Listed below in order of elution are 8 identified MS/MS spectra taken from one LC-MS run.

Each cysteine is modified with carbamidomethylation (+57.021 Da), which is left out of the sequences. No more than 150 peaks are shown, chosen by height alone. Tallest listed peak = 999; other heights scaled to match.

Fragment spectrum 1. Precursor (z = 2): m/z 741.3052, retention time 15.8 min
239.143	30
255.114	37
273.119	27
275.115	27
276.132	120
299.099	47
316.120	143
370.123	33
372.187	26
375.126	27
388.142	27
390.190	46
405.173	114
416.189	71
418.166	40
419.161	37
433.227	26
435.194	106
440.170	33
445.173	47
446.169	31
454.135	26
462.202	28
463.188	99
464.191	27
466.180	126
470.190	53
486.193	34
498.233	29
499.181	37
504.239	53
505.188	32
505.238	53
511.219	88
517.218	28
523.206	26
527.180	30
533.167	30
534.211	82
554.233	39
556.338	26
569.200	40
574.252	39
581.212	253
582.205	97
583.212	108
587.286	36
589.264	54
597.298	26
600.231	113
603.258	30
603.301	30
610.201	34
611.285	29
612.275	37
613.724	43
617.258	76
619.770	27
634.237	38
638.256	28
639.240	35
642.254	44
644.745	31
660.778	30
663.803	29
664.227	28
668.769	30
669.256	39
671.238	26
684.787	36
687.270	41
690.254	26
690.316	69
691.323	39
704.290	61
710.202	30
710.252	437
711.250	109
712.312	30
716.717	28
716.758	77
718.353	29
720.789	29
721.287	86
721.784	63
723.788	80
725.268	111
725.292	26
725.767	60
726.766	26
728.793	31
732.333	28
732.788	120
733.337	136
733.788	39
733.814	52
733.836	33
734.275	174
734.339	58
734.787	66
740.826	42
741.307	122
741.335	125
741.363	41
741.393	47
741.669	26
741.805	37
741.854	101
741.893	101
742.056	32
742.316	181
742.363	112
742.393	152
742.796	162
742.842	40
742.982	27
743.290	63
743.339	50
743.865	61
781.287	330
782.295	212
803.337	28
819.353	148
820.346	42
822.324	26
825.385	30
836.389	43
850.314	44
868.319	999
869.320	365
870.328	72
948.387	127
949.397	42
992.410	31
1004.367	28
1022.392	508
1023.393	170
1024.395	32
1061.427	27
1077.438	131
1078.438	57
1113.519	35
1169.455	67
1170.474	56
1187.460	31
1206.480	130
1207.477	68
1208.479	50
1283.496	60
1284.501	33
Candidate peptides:
1. FQEEEEWNDQK: 0.90
Modifications: none | Theoretical neutral mass: 1480.6107 Da | Error: -10.0 ppm | Bonds covered: 7 of 10
Ions assigned: {"276.132": "b2+", "372.187": "y3-H2O+", "388.142": "b3-NH3+", "390.190": "y3+", "405.173": "b3+", "504.239": "y4+", "534.211": "b4+", "690.316": "y5+", "691.323": "y5+ isotope", "732.788": "p-NH3++", "741.307": "p++", "819.353": "y6+", "948.387": "y7+", "949.397": "y7+ isotope", "1077.438": "y8+", "1078.438": "y8+ isotope", "1206.480": "y9+", "1207.477": "y9+ isotope", "1208.479": "y9+ 2nd isotope"}

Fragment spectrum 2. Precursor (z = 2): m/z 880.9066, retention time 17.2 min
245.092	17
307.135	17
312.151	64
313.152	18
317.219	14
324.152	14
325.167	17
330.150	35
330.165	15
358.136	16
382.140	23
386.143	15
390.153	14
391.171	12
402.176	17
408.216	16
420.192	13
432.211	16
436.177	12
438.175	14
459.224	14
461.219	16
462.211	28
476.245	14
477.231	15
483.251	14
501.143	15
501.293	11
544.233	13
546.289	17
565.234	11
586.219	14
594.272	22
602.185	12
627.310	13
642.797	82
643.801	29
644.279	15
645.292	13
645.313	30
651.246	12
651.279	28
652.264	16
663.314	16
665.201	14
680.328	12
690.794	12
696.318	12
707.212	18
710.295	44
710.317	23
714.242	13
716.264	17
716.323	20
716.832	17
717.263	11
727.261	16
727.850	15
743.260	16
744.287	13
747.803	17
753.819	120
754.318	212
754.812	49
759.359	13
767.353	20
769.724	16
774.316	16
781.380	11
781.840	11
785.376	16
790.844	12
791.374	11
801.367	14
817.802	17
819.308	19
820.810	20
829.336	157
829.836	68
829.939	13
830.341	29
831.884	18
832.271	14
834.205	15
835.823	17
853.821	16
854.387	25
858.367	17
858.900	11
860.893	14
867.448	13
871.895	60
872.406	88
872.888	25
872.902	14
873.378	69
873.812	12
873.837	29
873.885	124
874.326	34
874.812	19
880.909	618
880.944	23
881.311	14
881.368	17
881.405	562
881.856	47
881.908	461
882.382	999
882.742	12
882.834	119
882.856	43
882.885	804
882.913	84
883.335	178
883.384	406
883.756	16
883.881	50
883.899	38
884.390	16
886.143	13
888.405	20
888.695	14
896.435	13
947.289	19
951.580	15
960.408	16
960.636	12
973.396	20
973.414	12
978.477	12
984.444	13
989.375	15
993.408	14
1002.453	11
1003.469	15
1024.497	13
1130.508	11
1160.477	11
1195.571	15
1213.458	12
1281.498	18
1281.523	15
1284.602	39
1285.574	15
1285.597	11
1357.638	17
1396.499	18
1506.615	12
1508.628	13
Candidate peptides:
1. EVTFPANHTISQECK: 0.99
Modifications: only the fixed ones | Theoretical neutral mass: 1759.8199 Da | Error: -12.1 ppm | Bonds covered: 9 of 14
Ions assigned: {"312.151": "b3-H2O+", "313.152": "b3-H2O+ isotope", "330.165": "b3+", "436.177": "y3+", "459.224": "b4-H2O+", "477.231": "b4+", "594.272": "y10++", "627.310": "b6-H2O+", "642.797": "y11++", "645.313": "b6+", "651.279": "y5+", "663.314": "b12++", "716.323": "y12++", "727.850": "b13++", "759.359": "b7+", "871.895": "p-H2O++", "872.406": "p-NH3++", "872.902": "p-NH3++ isotope", "880.909": "p++", "896.435": "b8+", "984.444": "y8-H2O+", "1002.453": "y8+", "1284.602": "y11+", "1285.597": "y11+ isotope"}

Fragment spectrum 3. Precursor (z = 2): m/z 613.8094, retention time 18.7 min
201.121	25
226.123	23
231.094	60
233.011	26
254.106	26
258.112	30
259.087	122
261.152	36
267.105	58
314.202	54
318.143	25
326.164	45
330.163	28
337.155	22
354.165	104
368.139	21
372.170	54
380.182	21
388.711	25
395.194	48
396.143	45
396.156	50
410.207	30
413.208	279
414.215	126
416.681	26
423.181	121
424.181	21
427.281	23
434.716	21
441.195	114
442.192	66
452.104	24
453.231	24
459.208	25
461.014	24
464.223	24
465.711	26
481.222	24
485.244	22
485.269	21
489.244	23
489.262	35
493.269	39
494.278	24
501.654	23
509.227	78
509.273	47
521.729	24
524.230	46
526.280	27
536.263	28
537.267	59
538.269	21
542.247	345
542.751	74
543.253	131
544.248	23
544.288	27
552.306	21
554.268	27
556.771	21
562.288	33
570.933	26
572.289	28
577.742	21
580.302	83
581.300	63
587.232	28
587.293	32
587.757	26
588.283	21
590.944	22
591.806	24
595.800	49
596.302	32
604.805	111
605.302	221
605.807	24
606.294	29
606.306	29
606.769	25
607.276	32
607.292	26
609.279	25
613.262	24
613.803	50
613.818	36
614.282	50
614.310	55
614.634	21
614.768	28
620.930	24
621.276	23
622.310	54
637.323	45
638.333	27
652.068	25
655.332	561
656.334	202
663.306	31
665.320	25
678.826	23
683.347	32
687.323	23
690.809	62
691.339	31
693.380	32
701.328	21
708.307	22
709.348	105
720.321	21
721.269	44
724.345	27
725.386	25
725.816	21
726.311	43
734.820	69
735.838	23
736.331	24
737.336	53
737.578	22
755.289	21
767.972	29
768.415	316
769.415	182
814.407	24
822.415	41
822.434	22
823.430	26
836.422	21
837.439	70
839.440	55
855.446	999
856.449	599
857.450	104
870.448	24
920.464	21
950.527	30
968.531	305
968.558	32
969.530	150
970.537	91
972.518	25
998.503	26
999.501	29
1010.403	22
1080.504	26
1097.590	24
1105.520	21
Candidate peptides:
1. EEISLLEHEK: 0.99
Modifications: none | Theoretical neutral mass: 1225.6190 Da | Error: -12.0 ppm | Bonds covered: 7 of 9
Ions assigned: {"201.121": "IS internal", "231.094": "a2+", "259.087": "b2+", "267.105": "EH internal", "314.202": "ISL internal", "330.163": "EIS internal", "354.165": "b3-H2O+", "372.170": "b3+", "395.194": "y3-H2O+", "396.143": "EHE internal", "413.208": "y3+", "414.215": "y3+ isotope", "441.195": "b4-H2O+", "459.208": "b4+", "493.269": "LLEH internal", "509.227": "LEHE internal", "524.230": "y4-H2O+", "542.247": "y4+", "543.253": "y4+ isotope", "544.288": "a5+", "554.268": "b5-H2O+", "572.289": "b5+", "604.805": "p-H2O++", "605.302": "p-NH3++", "605.807": "p-NH3++ isotope", "606.306": "p-NH3++ 2nd isotope", "637.323": "y5-H2O+", "638.333": "y5-H2O+ isotope", "655.332": "y5+", "656.334": "y5+ isotope", "768.415": "y6+", "769.415": "y6+ isotope", "814.407": "b7+", "837.439": "y7-H2O+", "855.446": "y7+", "856.449": "y7+ isotope", "857.450": "y7+ 2nd isotope", "950.527": "y8-H2O+", "968.531": "y8+", "969.530": "y8+ isotope", "970.537": "y8+ 2nd isotope", "1080.504": "b9+"}

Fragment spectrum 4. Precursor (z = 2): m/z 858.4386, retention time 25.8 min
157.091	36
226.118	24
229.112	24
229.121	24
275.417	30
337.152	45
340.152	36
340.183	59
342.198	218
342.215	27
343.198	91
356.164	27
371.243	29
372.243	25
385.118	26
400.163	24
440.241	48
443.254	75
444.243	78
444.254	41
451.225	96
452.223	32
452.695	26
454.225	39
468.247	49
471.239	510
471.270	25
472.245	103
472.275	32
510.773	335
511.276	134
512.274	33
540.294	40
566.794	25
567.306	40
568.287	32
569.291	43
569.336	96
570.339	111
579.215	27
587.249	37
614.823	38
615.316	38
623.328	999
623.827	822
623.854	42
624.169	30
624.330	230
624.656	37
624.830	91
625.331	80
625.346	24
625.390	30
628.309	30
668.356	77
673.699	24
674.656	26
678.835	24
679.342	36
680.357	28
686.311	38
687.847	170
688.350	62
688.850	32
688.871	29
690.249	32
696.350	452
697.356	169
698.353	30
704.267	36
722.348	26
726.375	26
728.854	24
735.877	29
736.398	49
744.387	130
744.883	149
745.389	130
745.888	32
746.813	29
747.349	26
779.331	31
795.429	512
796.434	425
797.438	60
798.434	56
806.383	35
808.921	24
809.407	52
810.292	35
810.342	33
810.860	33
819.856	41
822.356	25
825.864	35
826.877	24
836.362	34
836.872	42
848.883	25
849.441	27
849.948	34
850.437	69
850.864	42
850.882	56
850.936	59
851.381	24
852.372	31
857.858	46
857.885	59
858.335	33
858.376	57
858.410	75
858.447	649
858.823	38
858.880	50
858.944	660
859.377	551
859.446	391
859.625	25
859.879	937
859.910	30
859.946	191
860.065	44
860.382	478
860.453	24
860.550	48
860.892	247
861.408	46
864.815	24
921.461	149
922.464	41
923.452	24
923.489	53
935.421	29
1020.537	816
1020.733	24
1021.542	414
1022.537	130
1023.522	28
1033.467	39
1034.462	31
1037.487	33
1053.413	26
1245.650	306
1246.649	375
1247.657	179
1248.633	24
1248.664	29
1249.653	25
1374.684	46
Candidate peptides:
1. VEIEPQPQPEPTPVR: 0.99
Modifications: none | Theoretical neutral mass: 1714.8890 Da | Error: -15.3 ppm | Bonds covered: 8 of 14
Ions assigned: {"226.118": "PQ internal", "340.183": "IEP internal", "342.198": "b3+", "343.198": "b3+ isotope", "451.225": "PQPQ internal", "471.239": "b4+", "472.245": "b4+ isotope", "510.773": "y9++", "511.276": "y9++ isotope", "568.287": "b5+", "569.336": "y5+", "623.328": "y11++", "623.827": "y11++ isotope", "624.330": "y11++ 2nd isotope", "624.830": "y11++ 3rd isotope", "668.356": "a6+", "678.835": "y12-H2O++", "679.342": "y12-NH3++", "687.847": "y12++", "688.350": "y12++ isotope", "688.850": "y12++ 2nd isotope", "696.350": "b6+", "697.356": "b6+ isotope", "698.353": "b6+ 2nd isotope", "735.877": "y13-NH3++", "744.387": "y13++", "744.883": "y13++ isotope", "745.389": "y13++ 2nd isotope", "745.888": "y13++ 3rd isotope", "795.429": "y7+", "796.434": "y7+ isotope", "797.438": "y7+ 2nd isotope", "798.434": "y7+ 3rd isotope", "849.441": "p-H2O++", "849.948": "p-H2O++ isotope", "858.447": "p++", "858.944": "p++ isotope", "859.446": "p++ 2nd isotope", "921.461": "b8+", "922.464": "b8+ isotope", "923.489": "y8+", "1020.537": "y9+", "1021.542": "y9+ isotope", "1022.537": "y9+ 2nd isotope", "1245.650": "y11+", "1246.649": "y11+ isotope", "1247.657": "y11+ 2nd isotope", "1248.664": "y11+ 3rd isotope", "1374.684": "y12+"}

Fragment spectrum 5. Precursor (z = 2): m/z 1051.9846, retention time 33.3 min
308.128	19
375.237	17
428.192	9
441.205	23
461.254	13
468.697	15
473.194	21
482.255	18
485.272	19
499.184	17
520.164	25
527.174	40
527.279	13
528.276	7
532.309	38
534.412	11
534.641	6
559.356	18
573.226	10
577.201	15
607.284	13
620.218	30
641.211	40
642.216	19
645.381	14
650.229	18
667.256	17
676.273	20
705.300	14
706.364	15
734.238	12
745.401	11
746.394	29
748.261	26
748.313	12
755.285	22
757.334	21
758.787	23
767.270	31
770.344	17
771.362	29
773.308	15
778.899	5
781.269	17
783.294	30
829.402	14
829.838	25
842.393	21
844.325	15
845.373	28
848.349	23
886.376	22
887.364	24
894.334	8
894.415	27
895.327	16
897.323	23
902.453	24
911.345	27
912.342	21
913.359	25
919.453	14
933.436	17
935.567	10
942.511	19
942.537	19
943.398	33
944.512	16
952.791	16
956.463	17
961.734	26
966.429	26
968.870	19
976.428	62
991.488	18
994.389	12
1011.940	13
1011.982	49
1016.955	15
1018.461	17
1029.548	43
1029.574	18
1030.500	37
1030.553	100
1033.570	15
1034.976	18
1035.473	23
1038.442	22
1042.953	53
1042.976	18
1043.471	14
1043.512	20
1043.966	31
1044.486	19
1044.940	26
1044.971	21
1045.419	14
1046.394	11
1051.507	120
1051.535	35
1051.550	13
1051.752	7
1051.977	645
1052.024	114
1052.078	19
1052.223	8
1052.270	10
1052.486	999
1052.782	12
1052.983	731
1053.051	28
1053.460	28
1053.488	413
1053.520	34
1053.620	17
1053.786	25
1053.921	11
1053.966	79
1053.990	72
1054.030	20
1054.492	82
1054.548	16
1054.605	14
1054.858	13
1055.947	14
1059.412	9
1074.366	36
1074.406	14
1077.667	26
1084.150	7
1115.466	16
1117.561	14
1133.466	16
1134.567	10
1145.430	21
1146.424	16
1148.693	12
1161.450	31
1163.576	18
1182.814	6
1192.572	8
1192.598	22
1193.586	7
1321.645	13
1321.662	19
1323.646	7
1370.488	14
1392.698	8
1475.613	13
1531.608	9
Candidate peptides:
1. YM[+15.9949]ESNAAQYSPEALASVQK: 0.90
Modifications: oxidation on M2 | Theoretical neutral mass: 2101.9626 Da | Error: -3.8 ppm | Bonds covered: 8 of 18
Ions assigned: {"527.174": "b4+", "532.309": "y5+", "641.211": "b5+", "642.216": "b5+ isotope", "645.381": "y6+", "783.294": "b7+", "894.334": "b8-NH3+", "911.345": "b8+", "912.342": "b8+ isotope", "942.537": "y9+", "1029.548": "y10+", "1042.976": "p-H2O++", "1043.471": "p-H2O++ isotope", "1043.966": "p-H2O++ 2nd isotope", "1051.977": "p++", "1074.406": "b9+", "1161.450": "b10+", "1192.598": "y11+", "1370.488": "b12-NH3+"}

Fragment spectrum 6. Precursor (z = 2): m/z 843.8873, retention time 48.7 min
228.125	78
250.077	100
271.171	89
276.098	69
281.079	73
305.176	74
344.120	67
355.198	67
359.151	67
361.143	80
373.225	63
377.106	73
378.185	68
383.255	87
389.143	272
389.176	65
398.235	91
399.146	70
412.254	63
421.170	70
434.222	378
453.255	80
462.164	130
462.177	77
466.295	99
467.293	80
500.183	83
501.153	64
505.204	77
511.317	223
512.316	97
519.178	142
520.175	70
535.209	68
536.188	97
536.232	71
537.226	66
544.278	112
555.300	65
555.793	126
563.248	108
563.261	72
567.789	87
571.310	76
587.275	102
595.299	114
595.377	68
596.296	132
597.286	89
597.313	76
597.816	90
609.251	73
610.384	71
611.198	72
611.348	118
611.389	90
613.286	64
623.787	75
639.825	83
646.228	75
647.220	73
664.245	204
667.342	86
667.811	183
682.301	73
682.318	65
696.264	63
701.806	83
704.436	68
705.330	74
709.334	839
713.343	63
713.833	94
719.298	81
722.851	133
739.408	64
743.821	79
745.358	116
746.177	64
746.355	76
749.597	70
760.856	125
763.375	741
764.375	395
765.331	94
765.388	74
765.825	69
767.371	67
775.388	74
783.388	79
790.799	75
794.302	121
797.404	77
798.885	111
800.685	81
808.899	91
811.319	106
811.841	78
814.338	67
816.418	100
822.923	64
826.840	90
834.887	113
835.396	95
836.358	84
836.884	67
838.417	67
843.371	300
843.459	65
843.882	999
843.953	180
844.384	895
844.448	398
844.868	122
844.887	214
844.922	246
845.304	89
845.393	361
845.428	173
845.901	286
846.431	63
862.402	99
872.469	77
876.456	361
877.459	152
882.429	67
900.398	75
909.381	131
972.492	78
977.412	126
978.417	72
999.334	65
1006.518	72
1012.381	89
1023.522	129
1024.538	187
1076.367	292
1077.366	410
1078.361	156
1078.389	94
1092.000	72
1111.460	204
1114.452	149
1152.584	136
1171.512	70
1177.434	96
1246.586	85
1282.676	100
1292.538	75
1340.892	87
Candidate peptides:
1. ENYEQFLSLEEGTK: 0.90
Modifications: none | Theoretical neutral mass: 1685.7784 Da | Error: -10.9 ppm | Bonds covered: 7 of 13
Ions assigned: {"305.176": "y3+", "389.143": "b3-H2O+", "421.170": "YEQ internal", "434.222": "y4+", "535.209": "NYEQ internal", "536.188": "b4+", "563.261": "y5+", "567.789": "y10-NH3++", "647.220": "b5-NH3+", "664.245": "b5+", "713.343": "y12-H2O++", "713.833": "y12-NH3++", "745.358": "y7-H2O+", "746.355": "y7-H2O+ isotope", "763.375": "y7+", "764.375": "y7+ isotope", "794.302": "b6-NH3+", "811.319": "b6+", "834.887": "p-H2O++", "835.396": "p-H2O++ isotope", "843.882": "p++", "844.384": "p++ isotope", "844.887": "p++ 2nd isotope", "845.393": "p++ 3rd isotope", "876.456": "y8+", "877.459": "y8+ isotope", "1023.522": "y9+"}

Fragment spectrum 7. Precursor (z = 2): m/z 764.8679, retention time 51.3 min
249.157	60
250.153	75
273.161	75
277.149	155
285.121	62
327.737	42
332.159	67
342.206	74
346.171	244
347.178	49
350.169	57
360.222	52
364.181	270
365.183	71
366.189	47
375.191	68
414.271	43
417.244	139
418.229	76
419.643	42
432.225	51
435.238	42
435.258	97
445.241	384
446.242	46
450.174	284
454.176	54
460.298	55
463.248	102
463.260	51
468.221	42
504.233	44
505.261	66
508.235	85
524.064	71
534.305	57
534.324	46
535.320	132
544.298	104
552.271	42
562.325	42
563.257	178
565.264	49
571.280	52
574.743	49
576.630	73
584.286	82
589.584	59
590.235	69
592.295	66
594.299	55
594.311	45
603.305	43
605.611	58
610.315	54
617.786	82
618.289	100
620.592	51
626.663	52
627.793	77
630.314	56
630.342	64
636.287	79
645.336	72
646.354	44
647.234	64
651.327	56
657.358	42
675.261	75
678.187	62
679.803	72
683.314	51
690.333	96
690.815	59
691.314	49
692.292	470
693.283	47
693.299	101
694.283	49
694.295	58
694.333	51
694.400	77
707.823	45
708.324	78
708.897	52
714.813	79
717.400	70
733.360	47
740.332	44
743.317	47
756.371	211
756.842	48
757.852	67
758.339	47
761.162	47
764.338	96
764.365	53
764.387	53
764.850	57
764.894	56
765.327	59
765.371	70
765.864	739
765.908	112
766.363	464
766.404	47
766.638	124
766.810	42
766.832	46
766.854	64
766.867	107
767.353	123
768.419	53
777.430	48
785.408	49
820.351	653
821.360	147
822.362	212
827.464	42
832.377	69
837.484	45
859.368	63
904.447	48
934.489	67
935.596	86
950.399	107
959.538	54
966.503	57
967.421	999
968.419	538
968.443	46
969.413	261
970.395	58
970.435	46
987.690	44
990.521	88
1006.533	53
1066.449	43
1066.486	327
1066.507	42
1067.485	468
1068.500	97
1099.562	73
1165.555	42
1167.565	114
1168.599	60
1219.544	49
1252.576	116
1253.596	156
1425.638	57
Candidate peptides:
1. LYSVVFQEICDR: 0.99
Modifications: only the fixed ones | Theoretical neutral mass: 1527.7392 Da | Error: -11.7 ppm | Bonds covered: 9 of 11
Ions assigned: {"249.157": "a2+", "277.149": "b2+", "332.159": "YSV-H2O internal", "346.171": "b3-H2O+", "347.178": "b3-H2O+ isotope", "350.169": "YSV internal", "364.181": "b3+", "365.183": "b3+ isotope", "435.258": "a4+", "445.241": "b4-H2O+", "446.242": "b4-H2O+ isotope", "450.174": "y3+", "463.260": "b4+", "534.324": "a5+", "544.298": "b5-H2O+", "562.325": "b5+", "563.257": "y4+", "617.786": "y10-H2O++", "618.289": "y10-NH3++", "675.261": "y5-NH3+", "692.292": "y5+", "693.299": "y5+ isotope", "708.324": "y11++", "756.371": "p-NH3++", "820.351": "y6+", "821.360": "y6+ isotope", "950.399": "y7-NH3+", "966.503": "b8+", "967.421": "y7+", "968.419": "y7+ isotope", "1066.486": "y8+", "1165.555": "y9+", "1252.576": "y10+"}

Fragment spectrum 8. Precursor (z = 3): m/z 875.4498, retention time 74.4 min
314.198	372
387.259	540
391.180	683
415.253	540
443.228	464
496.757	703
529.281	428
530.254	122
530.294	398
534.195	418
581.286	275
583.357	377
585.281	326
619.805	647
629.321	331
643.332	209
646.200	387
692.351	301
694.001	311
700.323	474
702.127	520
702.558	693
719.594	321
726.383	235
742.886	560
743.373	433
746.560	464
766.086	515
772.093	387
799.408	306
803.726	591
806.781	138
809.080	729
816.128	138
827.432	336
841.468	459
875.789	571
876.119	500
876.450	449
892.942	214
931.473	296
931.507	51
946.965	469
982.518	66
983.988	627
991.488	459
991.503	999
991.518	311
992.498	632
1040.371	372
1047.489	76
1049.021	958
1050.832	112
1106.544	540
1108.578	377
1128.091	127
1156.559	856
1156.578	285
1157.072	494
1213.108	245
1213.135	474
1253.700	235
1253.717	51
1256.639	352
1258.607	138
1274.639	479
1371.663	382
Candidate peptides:
1. SILTNNPTWIIDPIDGTTNFVHR: 0.90
Modifications: none | Theoretical neutral mass: 2623.3395 Da | Error: -4.5 ppm | Bonds covered: 7 of 22
Ions assigned: {"387.259": "a4+", "415.253": "b4+", "619.805": "y11-H2O++", "643.332": "b6+", "742.886": "y13++", "799.408": "y14++", "931.473": "y8+", "982.518": "y17-H2O++", "991.503": "y17++", "1253.700": "b11+", "1256.639": "y11+", "1371.663": "y12+"}

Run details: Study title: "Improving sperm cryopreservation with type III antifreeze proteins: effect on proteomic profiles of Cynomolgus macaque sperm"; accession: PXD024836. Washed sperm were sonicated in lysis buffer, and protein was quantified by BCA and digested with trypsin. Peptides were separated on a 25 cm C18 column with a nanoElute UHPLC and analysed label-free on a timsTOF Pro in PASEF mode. Sample conditions: organism: Macaca fascicularis; material: sperm. Proteolysis: trypsin. Data were collected on timsTOF Pro.